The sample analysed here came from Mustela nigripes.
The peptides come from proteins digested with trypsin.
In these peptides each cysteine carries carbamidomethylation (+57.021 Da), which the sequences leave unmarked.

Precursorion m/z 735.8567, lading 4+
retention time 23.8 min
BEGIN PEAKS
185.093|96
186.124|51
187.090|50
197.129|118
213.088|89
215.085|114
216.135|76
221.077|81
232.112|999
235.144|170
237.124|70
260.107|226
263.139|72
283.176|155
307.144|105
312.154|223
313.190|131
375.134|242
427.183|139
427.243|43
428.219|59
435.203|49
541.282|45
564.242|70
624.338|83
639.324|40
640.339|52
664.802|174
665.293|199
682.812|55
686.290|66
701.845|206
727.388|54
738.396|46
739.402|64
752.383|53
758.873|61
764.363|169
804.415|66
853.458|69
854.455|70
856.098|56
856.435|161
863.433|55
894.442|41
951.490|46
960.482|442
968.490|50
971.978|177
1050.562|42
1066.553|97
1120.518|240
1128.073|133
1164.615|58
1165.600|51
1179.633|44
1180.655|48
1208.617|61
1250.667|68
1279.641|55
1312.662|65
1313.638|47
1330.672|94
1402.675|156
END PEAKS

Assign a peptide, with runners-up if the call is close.
CVDPVDPSKPVMVNPGKCPVVTEQCK, 0.99

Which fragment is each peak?
ion	m/z
a2	232.112
y8	960.482
b3	375.134
y9	1120.518
b2	260.107
internal-VDP	312.154
y12++	701.845
y5	665.293
y17++	971.978
y6	764.363
y23+++ M+1	856.435
y12	1402.675
internal-PGK	283.176
internal-DPVD	427.183
y20++	1128.073
internal-PV	197.129
y2	307.144
internal-PS	185.093
internal-DP	213.088
internal-PVDPSK	624.338
internal-SK	216.135
y4	564.242
b6	686.290
y13++	758.873
y23+++	856.098
y7	863.433
y20+++	752.383
internal-GK	186.124
y3	435.203
internal-PVMVN	541.282
y24+++	894.442

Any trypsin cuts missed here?
After K17; 1 in total.

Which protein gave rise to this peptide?
Antileukoproteinase isoform X1 (LOC101691378, A0A8U0SSS5, Mustela putorius), residues 83 to 108; number of other genes with the same peptide: 1.